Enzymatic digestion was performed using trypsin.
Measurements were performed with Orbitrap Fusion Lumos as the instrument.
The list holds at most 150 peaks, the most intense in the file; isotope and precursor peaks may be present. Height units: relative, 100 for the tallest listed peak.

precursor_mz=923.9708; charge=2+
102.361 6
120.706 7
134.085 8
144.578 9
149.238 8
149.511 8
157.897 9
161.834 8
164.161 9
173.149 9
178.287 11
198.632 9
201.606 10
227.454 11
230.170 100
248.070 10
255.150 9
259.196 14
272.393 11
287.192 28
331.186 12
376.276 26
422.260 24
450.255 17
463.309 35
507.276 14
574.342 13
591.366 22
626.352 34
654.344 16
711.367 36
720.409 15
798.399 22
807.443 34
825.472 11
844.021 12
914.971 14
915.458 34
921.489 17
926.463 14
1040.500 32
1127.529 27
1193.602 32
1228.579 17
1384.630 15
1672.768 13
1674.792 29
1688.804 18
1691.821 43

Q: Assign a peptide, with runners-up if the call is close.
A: [TMT6plex]-GYGFGSQNSEQSK[TMT6plex] 0.99

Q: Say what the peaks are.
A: 230.170 [intact tag] | 259.196 [a(1)] | 287.192 [b(1)] | 376.276 [y(1)] | 422.260 [a(2)] | 450.255 [b(2)] | 463.309 [y(2)] | 507.276 [b(3)] | 574.342 [y(3)-NH3] | 591.366 [y(3)] | 626.352 [a(4)] | 654.344 [b(4)] | 711.367 [b(5)] | 720.409 [y(4)] | 798.399 [b(6)] | 807.443 [y(5)] | 914.971 [parent-H2O++] | 915.458 [parent-NH3++] | 921.489 [y(6)] | 926.463 [b(7)] | 1040.500 [b(8)] | 1127.529 [b(9)] | 1193.602 [y(9)] | 1384.630 [b(11)]

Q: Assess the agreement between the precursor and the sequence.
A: +0.4 ppm, based on a calculated m/z of 923.9704.

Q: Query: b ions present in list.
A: b1, b2, b3, b4, b5, b6, b7, b8, b9 and b11.

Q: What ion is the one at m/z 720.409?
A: The peak at m/z 720.409 is assigned to y(4), which represents the last 4 residues (EQSK), charge 1+.